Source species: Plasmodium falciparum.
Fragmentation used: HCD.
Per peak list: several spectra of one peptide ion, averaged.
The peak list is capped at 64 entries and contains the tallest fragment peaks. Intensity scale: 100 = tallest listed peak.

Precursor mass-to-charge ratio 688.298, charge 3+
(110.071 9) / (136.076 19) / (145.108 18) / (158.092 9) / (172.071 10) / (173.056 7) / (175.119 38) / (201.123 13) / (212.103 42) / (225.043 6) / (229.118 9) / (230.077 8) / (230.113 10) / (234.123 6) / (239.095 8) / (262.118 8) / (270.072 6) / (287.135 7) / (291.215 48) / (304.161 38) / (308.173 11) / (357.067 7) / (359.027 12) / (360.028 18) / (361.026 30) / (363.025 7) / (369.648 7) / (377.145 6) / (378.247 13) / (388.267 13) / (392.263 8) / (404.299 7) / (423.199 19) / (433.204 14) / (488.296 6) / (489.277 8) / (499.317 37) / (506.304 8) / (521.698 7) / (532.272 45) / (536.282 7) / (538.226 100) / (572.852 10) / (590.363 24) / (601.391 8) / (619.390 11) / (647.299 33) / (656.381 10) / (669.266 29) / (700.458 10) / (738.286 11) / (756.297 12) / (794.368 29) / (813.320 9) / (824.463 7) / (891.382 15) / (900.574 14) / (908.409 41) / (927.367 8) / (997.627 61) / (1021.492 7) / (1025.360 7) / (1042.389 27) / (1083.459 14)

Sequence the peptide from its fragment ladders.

Given a precursor m/z of 688.298 and a charge of 3+, the neutral mass equals 2061.872 Da.

Start at 19.018 (water plus a proton) and follow the y series from the C-terminus:
y1 175.119: +156.101 = R
y2 304.161: +129.042 = E
y3 433.204: +129.043 = E
y4 532.272: +99.068 = V
y5 647.299: +115.027 = D
y6 794.368: +147.069 = F
y7 908.409: +114.041 = N
y8 1021.492: +113.083 = L/I
The whole peptide (MH+) lies 1041.39 above the last y ion, matching an open gap

Here is the b series, read from the N-terminus and starting from a proton (1.007):
b1 308.173: +307.166 = Y with the terminal +144.10
b2 423.199: +115.026 = D
b3 538.226: +115.027 = D
b4 669.266: +131.040 = M
b5 756.297: +87.031 = S
b6 813.320: +57.023 = G
b7 927.367: +114.047 = N
b8 1042.389: +115.022 = D

The match is [iTRAQ4plex]-YDDMSGNDLNFDVEER (calculated mass 2061.871 Da). The masses do not tell L from I, so that choice is not read from the ladders.

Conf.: almost certain
Peak identities:
538.226 → b3+
532.272 → y4+
908.409 → y7+
175.119 → y1+
304.161 → y2+
647.299 → y5+
794.368 → y6+
669.266 → b4+
1042.389 → b8+
136.076 → imm(Y)
423.199 → b2+
145.108 → cleaved tag
891.382 → y7-NH3+
433.204 → y3+
201.123 → internal-DL-CO
756.297 → b5+
738.286 → b5-H2O+
308.173 → b1+
172.071 → internal-GN
813.320 → b6+
229.118 → internal-DL
158.092 → y1-NH3+
927.367 → b7+
262.118 → internal-NF
230.077 → internal-ND
1025.360 → b8-NH3+
287.135 → y2-NH3+
1021.492 → y8+
377.145 → internal-NFD
234.123 → internal-NF-CO